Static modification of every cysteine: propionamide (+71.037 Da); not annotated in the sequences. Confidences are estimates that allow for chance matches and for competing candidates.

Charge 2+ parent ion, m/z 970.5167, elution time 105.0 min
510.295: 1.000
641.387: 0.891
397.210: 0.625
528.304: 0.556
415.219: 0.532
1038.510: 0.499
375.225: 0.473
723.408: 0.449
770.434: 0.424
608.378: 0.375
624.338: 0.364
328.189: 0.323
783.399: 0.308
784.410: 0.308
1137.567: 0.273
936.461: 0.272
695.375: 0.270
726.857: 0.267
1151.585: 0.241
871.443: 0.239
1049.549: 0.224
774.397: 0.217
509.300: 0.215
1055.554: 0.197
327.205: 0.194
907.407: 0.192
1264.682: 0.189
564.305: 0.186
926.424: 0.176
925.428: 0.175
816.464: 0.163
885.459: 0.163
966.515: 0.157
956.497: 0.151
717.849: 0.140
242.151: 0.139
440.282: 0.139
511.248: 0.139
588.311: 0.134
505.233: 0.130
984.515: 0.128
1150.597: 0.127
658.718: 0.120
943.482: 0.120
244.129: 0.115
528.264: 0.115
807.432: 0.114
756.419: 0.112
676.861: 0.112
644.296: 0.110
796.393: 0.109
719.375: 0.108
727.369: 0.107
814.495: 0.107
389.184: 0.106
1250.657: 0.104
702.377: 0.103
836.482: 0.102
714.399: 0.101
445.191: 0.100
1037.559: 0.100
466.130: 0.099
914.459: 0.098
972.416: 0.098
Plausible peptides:
1. DVLSIIDDLADGPQILVGS (high, 99%)
Modifications: none
Chemical formula: C85H142N20O31
Monoisotopic mass: 1939.0150 Da
Error: +2.0 ppm
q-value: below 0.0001
Protein: Palmitoyl-protein thioesterase ABHD10, mitochondrial (ABHD10, Q9NUJ1)
Residues: 133-151
Organism: Homo sapiens
Specificity: one end was not made by the enzyme
Explained peaks: 242.151 -> int(QI), 244.129 -> y3-H2O, 328.189 -> b3, 375.225 -> y4, 397.210 -> b4-H2O, 415.219 -> b4, 510.295 -> b5-H2O, 528.304 -> b5, 608.378 -> int(PQILVG), 641.387 -> b6, 756.419 -> b7, 770.434 -> y8, 871.443 -> b8, 885.459 -> y9, 956.497 -> y10, 966.515 -> b9-H2O, 984.515 -> b9, 1037.559 -> b10-H2O, 1055.554 -> b10

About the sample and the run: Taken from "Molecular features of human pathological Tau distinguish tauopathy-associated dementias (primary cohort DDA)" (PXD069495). Sample from Homo sapiens. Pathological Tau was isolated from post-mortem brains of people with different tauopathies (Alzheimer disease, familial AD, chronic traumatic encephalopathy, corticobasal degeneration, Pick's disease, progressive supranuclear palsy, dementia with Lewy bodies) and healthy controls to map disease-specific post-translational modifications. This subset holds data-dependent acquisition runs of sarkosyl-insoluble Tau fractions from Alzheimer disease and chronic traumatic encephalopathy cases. The sample: material: cerebral cortex; clinical group: chronic traumatic encephalopathy; extract: sarkosyl-insoluble fraction. Digestion protease: trypsin. MS instrument: timsTOF Pro.